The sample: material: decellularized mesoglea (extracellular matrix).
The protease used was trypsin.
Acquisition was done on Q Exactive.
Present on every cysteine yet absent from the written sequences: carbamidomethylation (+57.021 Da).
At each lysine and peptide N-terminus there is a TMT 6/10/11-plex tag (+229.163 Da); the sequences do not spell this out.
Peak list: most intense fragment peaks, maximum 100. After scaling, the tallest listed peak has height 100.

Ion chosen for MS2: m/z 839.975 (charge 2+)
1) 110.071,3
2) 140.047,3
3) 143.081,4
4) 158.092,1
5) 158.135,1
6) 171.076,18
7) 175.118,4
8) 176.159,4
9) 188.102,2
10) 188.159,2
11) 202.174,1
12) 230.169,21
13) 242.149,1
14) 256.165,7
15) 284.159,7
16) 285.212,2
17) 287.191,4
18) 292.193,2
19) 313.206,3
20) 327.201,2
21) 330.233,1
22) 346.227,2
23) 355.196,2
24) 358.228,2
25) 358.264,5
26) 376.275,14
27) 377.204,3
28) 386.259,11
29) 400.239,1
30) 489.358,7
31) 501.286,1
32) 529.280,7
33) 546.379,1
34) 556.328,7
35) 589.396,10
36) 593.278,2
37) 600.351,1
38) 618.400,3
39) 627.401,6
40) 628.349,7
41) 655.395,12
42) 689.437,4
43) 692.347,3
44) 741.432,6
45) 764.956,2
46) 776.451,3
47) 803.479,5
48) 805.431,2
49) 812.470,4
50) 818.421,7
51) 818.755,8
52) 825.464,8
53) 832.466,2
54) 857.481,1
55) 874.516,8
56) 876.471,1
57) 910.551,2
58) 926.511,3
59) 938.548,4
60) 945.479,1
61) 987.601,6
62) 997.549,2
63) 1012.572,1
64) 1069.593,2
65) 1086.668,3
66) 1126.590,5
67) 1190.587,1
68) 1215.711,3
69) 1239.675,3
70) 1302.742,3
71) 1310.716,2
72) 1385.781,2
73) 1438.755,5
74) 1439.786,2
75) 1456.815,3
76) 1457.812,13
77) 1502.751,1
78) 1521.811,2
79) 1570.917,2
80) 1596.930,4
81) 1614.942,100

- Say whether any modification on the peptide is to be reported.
  Yes, it has oxidation on M1.

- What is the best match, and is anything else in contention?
  M[Oxidation]SEVIANAEIK (0.99)

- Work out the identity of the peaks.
  230.169 is tag ion, 358.264 is y1-H2O, 376.275 is y1, 377.204 is b1, 400.239 is b2-CH4SO, 489.358 is y2, 529.280 is b3-CH4SO, 593.278 is b3, 618.400 is y3, 628.349 is b4-CH4SO, 689.437 is y4, 692.347 is b4, 741.432 is b5-CH4SO, 803.479 is y5, 805.431 is b5, 812.470 is b6-CH4SO, 874.516 is y6, 876.471 is b6, 926.511 is b7-CH4SO, 987.601 is y7, 997.549 is b8-CH4SO, 1086.668 is y8, 1126.590 is b9-CH4SO, 1190.587 is b9, 1215.711 is y9, 1239.675 is b10-CH4SO, 1302.742 is y10

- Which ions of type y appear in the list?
  y1, y2, y3, y4, y5, y6, y7, y8, y9 and y10.